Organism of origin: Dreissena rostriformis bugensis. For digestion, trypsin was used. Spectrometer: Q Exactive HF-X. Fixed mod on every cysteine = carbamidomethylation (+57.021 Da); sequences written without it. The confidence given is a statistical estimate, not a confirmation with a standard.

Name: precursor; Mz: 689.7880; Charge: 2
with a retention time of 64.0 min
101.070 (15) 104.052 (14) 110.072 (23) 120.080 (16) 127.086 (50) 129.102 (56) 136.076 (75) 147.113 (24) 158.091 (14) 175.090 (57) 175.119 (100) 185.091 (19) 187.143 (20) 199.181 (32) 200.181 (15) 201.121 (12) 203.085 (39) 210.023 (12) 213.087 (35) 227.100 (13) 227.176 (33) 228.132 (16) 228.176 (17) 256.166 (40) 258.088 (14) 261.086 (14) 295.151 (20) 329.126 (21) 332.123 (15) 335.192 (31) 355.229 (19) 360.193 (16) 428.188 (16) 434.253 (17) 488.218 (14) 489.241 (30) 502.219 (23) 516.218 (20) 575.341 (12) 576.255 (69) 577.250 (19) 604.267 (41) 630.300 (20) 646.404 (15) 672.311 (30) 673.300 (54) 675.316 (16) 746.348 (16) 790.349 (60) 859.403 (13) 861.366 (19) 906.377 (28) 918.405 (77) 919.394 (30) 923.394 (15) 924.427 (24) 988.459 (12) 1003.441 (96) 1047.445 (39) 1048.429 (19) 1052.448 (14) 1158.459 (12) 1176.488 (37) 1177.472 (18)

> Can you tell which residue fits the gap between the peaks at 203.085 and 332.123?
With a residue mass of 129.043, glutamate (E) matches the gap of 129.038.

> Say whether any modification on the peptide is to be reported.
Modifications to report: none.

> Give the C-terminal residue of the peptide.
Arginine, written R.

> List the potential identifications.
AMEEGAWDEANR
Match probability: 0.99

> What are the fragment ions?
y1+ (175.119), y8+ (918.405), y6+ (790.349), a2+ (175.090), y5+ (604.267), b2+ (203.085), y9+ (1047.445), y10+ (1176.488), y4+ (489.241), b3+ (332.123), y1-NH3+ (158.091), Imm-M (104.052)

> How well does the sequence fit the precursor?
The theoretical m/z is 689.7882, which gives an error of -0.3 ppm.

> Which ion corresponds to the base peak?
Assignment for m/z 175.119: y1+, i.e. the last residue (R), charge 1+.

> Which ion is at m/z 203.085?
The m/z 203.085 peak is b2+, meaning the first 2 residues (AM), charge 1+.